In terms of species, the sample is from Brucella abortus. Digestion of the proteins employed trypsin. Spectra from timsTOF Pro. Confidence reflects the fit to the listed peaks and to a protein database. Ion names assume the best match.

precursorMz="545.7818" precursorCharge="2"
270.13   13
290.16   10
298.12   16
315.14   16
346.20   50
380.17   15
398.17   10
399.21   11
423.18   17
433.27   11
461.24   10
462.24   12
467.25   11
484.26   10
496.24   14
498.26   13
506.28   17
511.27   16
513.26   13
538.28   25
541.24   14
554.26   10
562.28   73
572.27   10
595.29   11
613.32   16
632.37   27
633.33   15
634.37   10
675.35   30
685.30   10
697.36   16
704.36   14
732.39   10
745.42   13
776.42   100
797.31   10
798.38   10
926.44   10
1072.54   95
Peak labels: 298.12: b2-NH3, 315.14: b2, 346.20: y3, 461.24: y4, 511.27: b4-H2O, 562.28: y5, 776.42: y7, 798.38: b7-H2O, 926.44: b8-H2O
Candidate: QWTITDAQK (0.99)
Modified residues: none
Intensity explained: 37%
Bond coverage: 4 of 8
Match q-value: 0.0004
Organism: Brucella abortus
Observed mass: 1089.549 Da
Order not shown by the fragments: Q1-W2, T3-I4, A7-K9